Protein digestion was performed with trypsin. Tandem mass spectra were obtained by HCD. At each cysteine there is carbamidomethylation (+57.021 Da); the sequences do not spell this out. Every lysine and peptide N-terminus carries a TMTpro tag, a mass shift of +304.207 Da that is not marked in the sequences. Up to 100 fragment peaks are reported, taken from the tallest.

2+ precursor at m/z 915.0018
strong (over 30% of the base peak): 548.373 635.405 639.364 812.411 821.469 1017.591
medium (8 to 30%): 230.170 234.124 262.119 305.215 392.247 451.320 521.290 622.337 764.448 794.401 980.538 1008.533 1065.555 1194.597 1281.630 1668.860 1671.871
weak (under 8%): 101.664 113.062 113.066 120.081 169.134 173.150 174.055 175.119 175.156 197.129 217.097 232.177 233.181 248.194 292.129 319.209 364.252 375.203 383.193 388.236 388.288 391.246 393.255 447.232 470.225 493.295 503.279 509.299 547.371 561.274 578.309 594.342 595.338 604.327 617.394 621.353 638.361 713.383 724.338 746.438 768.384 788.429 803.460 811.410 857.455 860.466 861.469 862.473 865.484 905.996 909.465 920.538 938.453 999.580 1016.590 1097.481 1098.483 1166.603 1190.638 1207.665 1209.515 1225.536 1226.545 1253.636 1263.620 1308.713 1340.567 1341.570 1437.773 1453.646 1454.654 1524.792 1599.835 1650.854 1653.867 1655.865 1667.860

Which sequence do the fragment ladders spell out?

The neutral mass of the precursor (m/z 915.0018, 2+) is 1827.989 Da.

y series read C-terminus first; origin at water plus a proton (19.018):
y1 451.320: +432.302 = K(+304.21)
y2 548.373: +97.053 = P
y3 635.405: +87.032 = S
y4 764.448: +129.043 = E
y5 821.469: +57.021 = G
y ion 1207.665: +386.196 = a gap of unknown composition
y ion 1308.713: +101.048 = T
How far from the last y ion to MH+? 520.28 = a gap that fits D + T, or E + S, after taking off the terminal +304.21 (order open)

b series, read from the N-terminus, beginning at a proton (1.007):
b1 392.247: +391.240 = S with the terminal +304.21
b2 521.290: +129.043 = E
b3 622.337: +101.047 = T
b ion 1008.533: +386.196 = a gap of unknown composition
b ion 1065.555: +57.022 = G
b ion 1194.597: +129.042 = E
b ion 1281.630: +87.033 = S
From the last b ion to the whole peptide (MH+ - H2O): 529.36 = a gap that fits K(+304.21) + P (order open)

These steps get as far as SET[gap 386.196]GESPK, leaving the gaps open.

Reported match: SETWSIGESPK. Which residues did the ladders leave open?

386.196 Da is WSI, whose residues add up to 386.195.
The whole peptide comes to 1827.986 Da, against 1827.989 measured.

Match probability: 0.99
Labelled peaks: y(2) 548.373, y(5) 821.469, y(3) 635.405, b(2) 521.290, b(6) 1008.533, b(1) 392.247, b(8) 1194.597, b(3) 622.337, y(1) 451.320, tag ion 305.215, b(9) 1281.630, y(4) 764.448, b(7) 1065.555, a(6) 980.538, y(8)-NH3 1190.638, a(2) 493.295, y(8) 1207.665, prec-H2O(2+) 905.996, a(3) 594.342, b(9)-H2O 1263.620, a(8) 1166.603, y(9) 1308.713, a(1) 364.252, y(3)-H2O 617.394, a(9) 1253.636, y(5)-H2O 803.460, y(4)-H2O 746.438, b(2)-H2O 503.279